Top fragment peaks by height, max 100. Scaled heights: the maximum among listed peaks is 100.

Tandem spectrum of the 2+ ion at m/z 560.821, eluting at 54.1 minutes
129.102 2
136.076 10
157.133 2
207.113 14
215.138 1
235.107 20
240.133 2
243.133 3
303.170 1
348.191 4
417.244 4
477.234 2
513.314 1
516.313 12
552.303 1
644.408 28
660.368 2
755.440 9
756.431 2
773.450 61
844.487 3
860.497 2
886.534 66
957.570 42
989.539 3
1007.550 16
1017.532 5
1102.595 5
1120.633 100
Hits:
1. YAIEKVREI, secure
Molecular formula: C51H85N13O15 | Explained intensity: 91% | Cleavages seen: 8 of 8 | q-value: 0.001 | Source protein: Transient receptor potential cation channel subfamily M member 7 (TRPM7, Q96QT4) | Protein positions: 896-904 | Organism: Homo sapiens
Fragment ions: 1120.63 is precursor, 886.53 is y7, 773.45 is y6, 957.57 is y8, 644.41 is y5, 235.11 is b2, 207.11 is a2, 516.31 is y4, 136.08 is immonium Y, 755.44 is y6-H2O, 417.24 is y3, 348.19 is b3, 989.54 is b8, 243.13 is y2-H2O, 860.50 is b7, 477.23 is b4, 756.43 is y6-NH3, 513.31 is int. EKVR, 552.30 is precursor-NH3++, 303.17 is b5++

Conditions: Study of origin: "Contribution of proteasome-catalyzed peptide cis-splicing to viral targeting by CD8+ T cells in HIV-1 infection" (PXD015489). Sampled organism(s): Homo sapiens. Conditions of this sample: strain: CD4.221 HLA-C*03:03 transfectant; material: B cell line cells; treatment: HIV-1 NL4-3 infection; extract: HLA class I-bound peptides (W6/32 immunoprecipitation). The peptides were measured without protease digestion. The peptides were measured on Orbitrap Fusion Lumos.